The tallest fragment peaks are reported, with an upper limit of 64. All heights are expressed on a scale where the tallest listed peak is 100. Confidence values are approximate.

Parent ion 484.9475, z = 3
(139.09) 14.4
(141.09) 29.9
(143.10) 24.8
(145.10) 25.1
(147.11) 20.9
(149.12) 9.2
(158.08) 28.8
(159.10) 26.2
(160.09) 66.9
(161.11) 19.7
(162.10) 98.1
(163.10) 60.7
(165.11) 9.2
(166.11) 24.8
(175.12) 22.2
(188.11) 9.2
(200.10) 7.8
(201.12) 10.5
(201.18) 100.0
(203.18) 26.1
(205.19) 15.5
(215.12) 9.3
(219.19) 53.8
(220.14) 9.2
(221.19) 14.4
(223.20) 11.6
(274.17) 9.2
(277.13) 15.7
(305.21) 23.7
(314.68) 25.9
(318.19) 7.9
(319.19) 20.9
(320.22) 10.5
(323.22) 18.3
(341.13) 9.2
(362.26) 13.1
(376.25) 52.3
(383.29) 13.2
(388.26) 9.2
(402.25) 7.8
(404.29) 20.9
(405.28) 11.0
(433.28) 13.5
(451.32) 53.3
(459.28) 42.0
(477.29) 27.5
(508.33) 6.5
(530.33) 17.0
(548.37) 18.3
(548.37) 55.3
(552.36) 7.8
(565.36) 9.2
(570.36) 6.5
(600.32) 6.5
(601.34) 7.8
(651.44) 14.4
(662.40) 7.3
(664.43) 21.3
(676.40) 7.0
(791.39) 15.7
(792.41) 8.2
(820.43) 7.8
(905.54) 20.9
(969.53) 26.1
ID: (itraq8)-ATAQDNPK(itraq8) - 0.98
Chemical formula: C48[13C]14H105N17[15N]2O20
Calculated mass: 1451.8194 Da
Mass error: +0.9 ppm
Intensity explained: 18%
Cleavages seen: 5 of 7
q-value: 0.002
Taxon: Homo sapiens
Ion assignments: 376.25 = b1, 451.32 = y1, 459.28 = b2-H2O, 477.29 = b2, 530.33 = b3-H2O, 548.37 = y2, 676.40 = b4

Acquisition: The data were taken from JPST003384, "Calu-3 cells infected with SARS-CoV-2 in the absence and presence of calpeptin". Sample origin: Homo sapiens. The sample: strain: Calu-3; material: cells. The digesting enzyme was trypsin. The instrument was TripleTOF 5600.